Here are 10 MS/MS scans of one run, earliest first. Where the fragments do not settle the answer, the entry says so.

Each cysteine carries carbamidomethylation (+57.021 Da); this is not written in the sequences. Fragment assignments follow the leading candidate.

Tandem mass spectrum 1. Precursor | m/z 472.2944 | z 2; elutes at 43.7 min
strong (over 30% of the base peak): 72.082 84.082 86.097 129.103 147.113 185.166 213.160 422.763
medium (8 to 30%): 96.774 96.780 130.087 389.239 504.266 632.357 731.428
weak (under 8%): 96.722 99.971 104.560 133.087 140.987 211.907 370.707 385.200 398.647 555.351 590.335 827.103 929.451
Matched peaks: {"y(1)": 147.113, "y(3)": 389.239, "y(4)": 504.266, "y(5)": 632.357, "y(6)": 731.428, "y(7)(2+)": 422.763, "b(2)": 213.160, "b(5)": 555.351, "y(1)-H2O": 129.103, "y(1)-NH3": 130.087, "a(2)": 185.166, "imm V": 72.082, "imm K-NH3": 84.082, "imm L/I": 86.097}
Putative peptide: VLVKDLEK (confidence 99%)
Mods: none | Backbone bonds with an ion: 6 of 7 | Measured neutral mass: 942.574 Da | Residues the ladder does not order: L6-E7

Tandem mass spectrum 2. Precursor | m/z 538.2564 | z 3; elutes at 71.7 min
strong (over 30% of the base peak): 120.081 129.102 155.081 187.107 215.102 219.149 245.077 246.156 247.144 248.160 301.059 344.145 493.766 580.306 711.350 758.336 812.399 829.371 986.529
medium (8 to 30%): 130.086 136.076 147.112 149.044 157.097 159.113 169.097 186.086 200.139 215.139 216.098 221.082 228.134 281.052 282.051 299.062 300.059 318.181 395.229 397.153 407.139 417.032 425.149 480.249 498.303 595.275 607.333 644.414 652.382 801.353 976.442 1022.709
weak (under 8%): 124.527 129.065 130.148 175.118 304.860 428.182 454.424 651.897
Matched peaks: {"y(1)": 147.112, "y(2)": 248.160, "y(3)": 395.229, "y(5)": 580.306, "y(6)": 711.350, "y(7)": 812.399, "b(2)": 215.102, "b(3)": 344.145, "b(7)": 801.353, "y(1)-H2O": 129.102, "y(1)-NH3": 130.086, "a(2)": 187.107, "imm F": 120.081}
Putative peptide: VDEITNETMGQFTK (confidence 99%)
Mods: none | Backbone bonds with an ion: 8 of 13 | Measured neutral mass: 1611.747 Da | Residues the ladder does not order: V1-D2, I4-E7, G10-Q11
Looks chimeric with: VFAYDFEGK, 2+, precursor 538.26. Ions: b(2) 247.144, b(3) 318.181, y(6) 758.336, y(7) 829.371, y(8) 976.442

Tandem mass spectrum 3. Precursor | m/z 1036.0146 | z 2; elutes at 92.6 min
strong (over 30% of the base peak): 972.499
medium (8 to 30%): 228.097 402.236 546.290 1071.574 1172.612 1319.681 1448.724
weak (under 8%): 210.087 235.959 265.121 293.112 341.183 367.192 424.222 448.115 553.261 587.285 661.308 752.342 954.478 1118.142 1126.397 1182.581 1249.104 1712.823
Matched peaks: {"y(4)": 402.236, "y(6)": 546.290, "y(7)": 661.308, "y(10)": 972.499, "y(11)": 1071.574, "y(12)": 1172.612, "y(13)": 1319.681, "y(14)": 1448.724, "y(16)": 1712.823, "b(7)": 752.342, "y(10)-H2O": 954.478, "b(3)-H2O": 228.097, "b(4)-H2O": 341.183, "int. YE": 293.112}
Putative peptide: GSTITYEFTVPTLDGSPSAK (confidence 90%)
Mods: none | Backbone bonds with an ion: 9 of 19 | Measured neutral mass: 2070.015 Da | Residues the ladder does not order: G1-I4, T5-Y6, P11-L13, G15-S16, P17-K20

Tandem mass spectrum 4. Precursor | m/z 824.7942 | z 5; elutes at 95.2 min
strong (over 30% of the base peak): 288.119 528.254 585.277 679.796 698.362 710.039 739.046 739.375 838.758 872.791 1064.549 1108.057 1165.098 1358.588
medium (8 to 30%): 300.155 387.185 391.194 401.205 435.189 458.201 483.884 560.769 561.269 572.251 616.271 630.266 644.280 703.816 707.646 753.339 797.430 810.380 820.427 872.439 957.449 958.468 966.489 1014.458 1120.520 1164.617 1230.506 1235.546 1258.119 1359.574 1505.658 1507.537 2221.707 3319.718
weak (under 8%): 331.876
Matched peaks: {"y(3)": 391.194, "y(4)": 528.254, "y(5)": 585.277, "y(6)": 698.362, "y(7)": 797.430, "y(8)": 957.449, "y(9)": 1120.520, "y(9)(2+)": 560.769, "y(10)": 1235.546, "y(14)(2+)": 810.380, "y(17)(2+)": 966.489, "y(19)(2+)": 1064.549, "y(19)(3+)": 710.039, "y(20)(2+)": 1108.057, "y(20)(3+)": 739.046, "y(21)(2+)": 1164.617, "y(23)(3+)": 838.758, "y(24)(3+)": 872.439, "b(9)": 1014.458, "b(10)(2+)": 572.251, "b(11)": 1230.506, "b(12)(2+)": 644.280, "b(13)": 1358.588, "b(13)(2+)": 679.796, "b(14)": 1505.658, "b(14)(2+)": 753.339, "int. TGE": 288.119, "int. GEI": 300.155, "int. TGEI": 401.205, "int. FTGE": 435.189, "y(20)(3+) M+1": 739.375}
Putative peptide: VGAQNMHFEESGAFTGEISPVALKDLGVDYCVIGHSER (confidence 99%)
Mods: only the fixed ones | Backbone bonds with an ion: 20 of 37 | Measured neutral mass: 4118.935 Da | Residues the ladder does not order: V1-E9, G16-E17, P20-V21, A22-K24, D25-V28, S36-R38

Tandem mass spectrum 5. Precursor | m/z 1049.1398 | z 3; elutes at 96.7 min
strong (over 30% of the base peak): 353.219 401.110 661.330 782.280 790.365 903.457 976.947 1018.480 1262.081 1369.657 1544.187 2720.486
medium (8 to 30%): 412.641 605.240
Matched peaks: {"y(6)": 661.330, "y(7)": 790.365, "y(8)": 903.457, "y(9)": 1018.480, "y(21)(2+)": 1262.081, "b(5)-H2O": 605.240}
Putative peptide: M(ox)NM(ox)TINEDALNWYKEELDLESGDQVR (confidence 60%)
Measured neutral mass: 3144.398 Da

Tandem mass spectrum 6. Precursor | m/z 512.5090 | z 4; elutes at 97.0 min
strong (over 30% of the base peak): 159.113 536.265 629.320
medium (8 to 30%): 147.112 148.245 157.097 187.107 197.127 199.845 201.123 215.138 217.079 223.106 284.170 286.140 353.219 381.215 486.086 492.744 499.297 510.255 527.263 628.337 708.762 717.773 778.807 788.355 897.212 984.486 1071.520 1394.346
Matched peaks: {"y(1)": 147.112, "y(2)": 284.170, "y(8)": 984.486, "y(8)(2+)": 492.744, "y(9)": 1071.520, "y(9)(2+)": 536.265, "y(11)(2+)": 629.320, "y(9)-H2O(2+)": 527.263, "b(4)-H2O": 381.215, "b(5)-H2O": 510.255, "a(2)": 215.138, "int. GV": 157.097, "int. SV-CO": 159.113, "int. SV": 187.107, "int. TD": 217.079, "int. GVE": 286.140}
Putative peptide: ELGVEVYSVSTDTHFVHK (confidence 90%)
Mods: none | Backbone bonds with an ion: 5 of 17 | Measured neutral mass: 2046.007 Da | Residues the ladder does not order: E1-Y7, S8-V9, T11-V16

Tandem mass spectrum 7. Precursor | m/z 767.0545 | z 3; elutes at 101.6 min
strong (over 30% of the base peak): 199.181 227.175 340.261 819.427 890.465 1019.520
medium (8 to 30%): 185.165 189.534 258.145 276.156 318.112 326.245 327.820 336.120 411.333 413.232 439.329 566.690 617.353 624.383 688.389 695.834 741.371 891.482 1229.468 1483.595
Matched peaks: {"y(2)": 276.156, "y(5)": 617.353, "y(6)": 688.389, "y(7)": 819.427, "y(8)": 890.465, "y(9)": 1019.520, "b(2)": 227.175, "b(3)": 340.261, "b(4)": 439.329, "y(2)-H2O": 258.145, "a(2)": 199.181, "a(4)": 411.333, "int. MAD": 318.112, "int. LLV": 326.245}
Putative peptide: ILLVYATM(ox)SGNTEAMADLIEK (confidence 90%)
Mods: oxidation on M8 | Backbone bonds with an ion: 9 of 20 | Measured neutral mass: 2298.142 Da | Residues the ladder does not order: Y5-T12, D17-I19, E20-K21

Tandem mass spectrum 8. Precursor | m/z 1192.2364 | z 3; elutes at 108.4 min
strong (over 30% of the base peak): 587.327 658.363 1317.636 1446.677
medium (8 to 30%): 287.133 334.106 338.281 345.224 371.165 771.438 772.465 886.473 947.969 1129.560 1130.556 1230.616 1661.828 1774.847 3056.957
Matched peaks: {"y(3)": 345.224, "y(5)": 587.327, "y(6)": 658.363, "y(7)": 771.438, "y(8)": 886.473, "y(10)": 1129.560, "y(11)": 1230.616, "y(12)": 1317.636, "y(13)": 1446.677, "y(16)": 1774.847, "b(3)": 334.106, "int. TAN": 287.133, "int. NQQ": 371.165, "y(10) M+1": 1130.556}
Putative peptide: MSDLLQDVNQQLDQTANTLESTDQDIANQIRG (confidence 90%)
Mods: none | Backbone bonds with an ion: 11 of 31 | Measured neutral mass: 3573.687 Da | Residues the ladder does not order: M1-D3, L4-A16, N17-L19, D23-Q24, N28-Q29, I30-G32

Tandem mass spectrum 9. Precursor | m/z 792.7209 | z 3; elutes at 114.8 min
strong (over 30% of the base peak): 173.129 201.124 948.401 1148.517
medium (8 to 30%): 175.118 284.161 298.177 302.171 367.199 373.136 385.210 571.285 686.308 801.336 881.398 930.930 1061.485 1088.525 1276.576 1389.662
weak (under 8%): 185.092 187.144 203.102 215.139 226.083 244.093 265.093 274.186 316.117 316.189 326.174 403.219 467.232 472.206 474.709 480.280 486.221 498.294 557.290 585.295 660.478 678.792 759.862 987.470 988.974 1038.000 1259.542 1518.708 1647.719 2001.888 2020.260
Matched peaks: {"y(1)": 175.118, "y(2)": 274.186, "y(4)": 571.285, "y(5)": 686.308, "y(6)": 801.336, "y(7)": 948.401, "y(7)(2+)": 474.709, "y(8)": 1061.485, "y(9)": 1148.517, "y(10)": 1276.576, "y(11)": 1389.662, "y(12)": 1518.708, "y(12)(2+)": 759.862, "y(14)(2+)": 881.398, "y(15)(2+)": 930.930, "y(16)(2+)": 987.470, "y(17)(2+)": 1038.000, "y(18)(2+)": 1088.525, "b(2)": 201.124, "b(3)": 302.171, "b(4)": 403.219, "y(10)-NH3": 1259.542, "b(3)-H2O": 284.161, "b(4)-H2O": 385.210, "b(5)-H2O": 498.294, "a(2)": 173.129, "int. TT-H2O": 185.092, "int. IT-CO": 187.144, "int. TT": 203.102, "int. IT": 215.139, "int. NE-H2O": 226.083, "int. NE": 244.093, "int. ITT-H2O": 298.177, "int. ITT": 316.189, "int. NEE": 373.136, "int. VNEE": 472.206, "int. NEEL": 486.221}
Putative peptide: SITTIVNEELQSIFDDCHVR (confidence 99%)
Mods: only the fixed ones | Backbone bonds with an ion: 16 of 19 | Measured neutral mass: 2375.141 Da | Residues the ladder does not order: S1-I2, N7-E8, C17-H18

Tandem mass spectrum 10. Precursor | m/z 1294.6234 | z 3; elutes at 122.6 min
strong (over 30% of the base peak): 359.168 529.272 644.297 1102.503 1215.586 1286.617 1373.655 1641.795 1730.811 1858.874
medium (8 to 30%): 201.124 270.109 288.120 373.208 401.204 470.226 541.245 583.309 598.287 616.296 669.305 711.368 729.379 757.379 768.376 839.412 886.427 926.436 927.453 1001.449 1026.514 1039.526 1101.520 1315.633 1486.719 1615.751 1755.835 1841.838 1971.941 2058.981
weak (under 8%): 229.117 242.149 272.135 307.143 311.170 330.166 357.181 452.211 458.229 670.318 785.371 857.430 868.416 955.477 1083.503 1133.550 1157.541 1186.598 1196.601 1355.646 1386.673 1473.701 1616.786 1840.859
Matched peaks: {"y(2)": 307.143, "y(4)": 541.245, "y(5)": 669.305, "y(6)": 768.376, "y(7)": 839.412, "y(8)": 926.436, "y(9)": 1039.526, "y(10)": 1186.598, "y(11)": 1315.633, "y(12)": 1386.673, "y(13)": 1473.701, "y(15)": 1641.795, "y(16)": 1755.835, "b(3)": 242.149, "b(8)": 785.371, "b(10)": 927.453, "b(11)": 1026.514, "b(12)": 1157.541, "y(36)-NH3(2+)": 1840.859, "a(8)": 757.379}
Putative peptide: ALGEEGDIAAVMLETVQGEGGVNPASAEFLSAVQSFCK (confidence 90%)
Mods: only the fixed ones | Backbone bonds with an ion: 18 of 37 | Measured neutral mass: 3880.848 Da | Residues the ladder does not order: A1-G3, E4-I8, L13-V22, P24-A25, S35-F36, C37-K38

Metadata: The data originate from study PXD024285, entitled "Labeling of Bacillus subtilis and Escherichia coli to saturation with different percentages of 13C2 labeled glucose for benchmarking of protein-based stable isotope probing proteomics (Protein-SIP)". Species listed for the study: Escherichia coli and Bacillus subtilis subsp. subtilis 6051-HGW. Benchmark for protein-based stable isotope probing: Escherichia coli and Bacillus subtilis pure cultures were grown to saturation labeling with glucose in which 0 to 10% was replaced by single-carbon labeled 13C2 glucose (eight levels, triplicate cultures). Proteomes were measured to test algorithms estimating 13C content of peptides. Cell pellets lysed in SDS/DTT buffer at 95 °C, FASP tryptic digestion; 400-800 ng peptides on C18 precolumn and 50 cm PepMap C18 column, 140 min gradient, Q Exactive Plus, MS1 resolution 70,000, data-dependent MS/MS. Experimental condition: strain: ATCC 6051; material: cells; medium: Bacillus minimal medium with glucose; treatment: glucose-2-13C labeling; dose: 0% 13C2 glucose (natural abundance). Proteins were cut into peptides with trypsin. Acquisition: HCD on Q Exactive Plus.